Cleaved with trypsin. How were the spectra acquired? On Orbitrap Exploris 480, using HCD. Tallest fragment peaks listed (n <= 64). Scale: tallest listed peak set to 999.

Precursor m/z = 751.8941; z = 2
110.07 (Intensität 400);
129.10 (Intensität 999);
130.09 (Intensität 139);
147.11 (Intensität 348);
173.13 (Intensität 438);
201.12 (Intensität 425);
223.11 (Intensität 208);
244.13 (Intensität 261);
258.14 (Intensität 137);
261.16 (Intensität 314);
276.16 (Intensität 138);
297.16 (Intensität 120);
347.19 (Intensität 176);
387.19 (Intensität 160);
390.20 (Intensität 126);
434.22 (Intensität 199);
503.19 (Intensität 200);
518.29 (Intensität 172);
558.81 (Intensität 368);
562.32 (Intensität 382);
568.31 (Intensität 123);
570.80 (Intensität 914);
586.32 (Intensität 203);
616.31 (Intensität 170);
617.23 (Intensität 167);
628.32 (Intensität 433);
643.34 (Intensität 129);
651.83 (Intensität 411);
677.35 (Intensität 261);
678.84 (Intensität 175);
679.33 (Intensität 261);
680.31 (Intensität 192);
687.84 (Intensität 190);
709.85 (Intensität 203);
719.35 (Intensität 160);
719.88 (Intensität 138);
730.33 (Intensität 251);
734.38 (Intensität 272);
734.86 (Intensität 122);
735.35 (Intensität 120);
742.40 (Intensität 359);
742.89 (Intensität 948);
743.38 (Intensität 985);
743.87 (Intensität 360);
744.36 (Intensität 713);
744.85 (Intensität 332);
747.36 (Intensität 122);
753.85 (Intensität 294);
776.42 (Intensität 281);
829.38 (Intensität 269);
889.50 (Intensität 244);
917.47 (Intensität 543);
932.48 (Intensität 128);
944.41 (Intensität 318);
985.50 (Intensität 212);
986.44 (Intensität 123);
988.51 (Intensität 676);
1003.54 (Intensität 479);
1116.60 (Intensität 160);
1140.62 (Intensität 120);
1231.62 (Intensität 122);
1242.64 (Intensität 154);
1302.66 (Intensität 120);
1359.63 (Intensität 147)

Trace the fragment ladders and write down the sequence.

The precursor, m/z 751.8941 with charge state 2+, has neutral mass 1501.774 Da.

y series | from C-terminus | start H2O + H+ (19.018):
y1 147.11: +128.09 = K
y2 261.16: +114.05 = N
y3 390.20: +129.04 = E
y4 518.29: +128.09 = K
y6 747.36: +229.07 = perhaps D + N (order unknown)
y8 917.47: +170.11 = perhaps A + V, or G + L/I (order unknown)
y9 988.51: +71.04 = A
y10 1116.60: +128.09 = K
y11 1231.62: +115.02 = D
y12 1302.66: +71.04 = A
From: last y ion; to: whole peptide (MH+); difference: 200.12 = perhaps L/I + S, or T + V (order unknown)

b ions in order from the N-terminus, measured from a proton (1.007):
b2 201.12: +200.11 = perhaps L/I + S, or T + V (order unknown)
b ion 387.19: +186.07 = perhaps W, or A + D, or E + G (order unknown)
b ion 586.32: +199.13 = perhaps A + K (order unknown)
b ion 643.34: +57.02 = G
b ion 985.50: +342.16 = unidentified residues
b ion 1242.64: +257.14 = perhaps E + K, or R + T (order unknown)
Final b -> MH+ less water: 242.13 = perhaps E + L/I, or K + N (order unknown)

From b 643.34, y 747.36 and the neutral mass: 113.09 = L/I

Sequence with mass gaps: <gap 200.11>ADKAGL<gap 229.07>KENK. I and L are not distinguished.

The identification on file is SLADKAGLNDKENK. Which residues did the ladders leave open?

200.11 = SL (calculated 200.116)
229.07 = ND (calculated 229.070)
Total: 1501.774 Da calculated, 1501.774 Da from the precursor.

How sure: 0.99
Ion assignments: 129.10 -> y1-H2O | 130.09 -> y1-NH3 | 147.11 -> y1 | 173.13 -> a2 | 201.12 -> b2 | 244.13 -> y2-NH3 | 258.14 -> internal-KE | 261.16 -> y2 | 387.19 -> b4 | 390.20 -> y3 | 518.29 -> y4 | 558.81 -> y10 2+ | 568.31 -> b6-H2O | 586.32 -> b6 | 616.31 -> y11 2+ | 643.34 -> b7 | 651.83 -> y12 2+ | 678.84 -> b13 2+ | 730.33 -> y6-NH3 | 742.89 -> parent-H2O 2+ | 743.38 -> parent-NH3 2+ | 747.36 -> y6 | 917.47 -> y8 | 985.50 -> b10 | 988.51 -> y9 | 1116.60 -> y10 | 1231.62 -> y11 | 1242.64 -> b12 | 1302.66 -> y12